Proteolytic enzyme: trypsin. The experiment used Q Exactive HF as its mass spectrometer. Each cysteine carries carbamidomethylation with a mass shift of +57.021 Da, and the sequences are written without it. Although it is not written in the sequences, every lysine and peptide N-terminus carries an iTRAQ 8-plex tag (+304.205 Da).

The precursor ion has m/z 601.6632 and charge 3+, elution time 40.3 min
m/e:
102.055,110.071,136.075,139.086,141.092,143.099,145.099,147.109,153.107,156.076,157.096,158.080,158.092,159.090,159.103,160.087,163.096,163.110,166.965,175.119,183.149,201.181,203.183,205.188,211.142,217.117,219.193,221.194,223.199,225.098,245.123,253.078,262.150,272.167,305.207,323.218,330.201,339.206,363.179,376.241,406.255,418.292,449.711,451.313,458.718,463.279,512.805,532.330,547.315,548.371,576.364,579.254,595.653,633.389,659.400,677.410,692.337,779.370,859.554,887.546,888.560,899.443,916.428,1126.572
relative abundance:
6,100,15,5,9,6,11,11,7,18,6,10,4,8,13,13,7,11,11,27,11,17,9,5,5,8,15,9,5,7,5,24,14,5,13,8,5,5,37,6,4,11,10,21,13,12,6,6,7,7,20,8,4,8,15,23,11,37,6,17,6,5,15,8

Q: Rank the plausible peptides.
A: TGLTPLHSITDGMR
Confidence: confident, 99%

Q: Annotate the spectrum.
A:
110.071: imm(H)
158.092: y1-17
175.119: y1
183.149: PL-28 internal
211.142: PL internal
225.098: HS internal
363.179: y3
406.255: b1
449.711: y8-18^2
458.718: y8^2
463.279: b2
512.805: b7^2
547.315: b8-18^2
548.371: a3
576.364: b3
579.254: y5
595.653: p-18^3
659.400: b4-18
677.410: b4
692.337: y6
779.370: y7
859.554: a6
887.546: b6
916.428: y8
1126.572: y10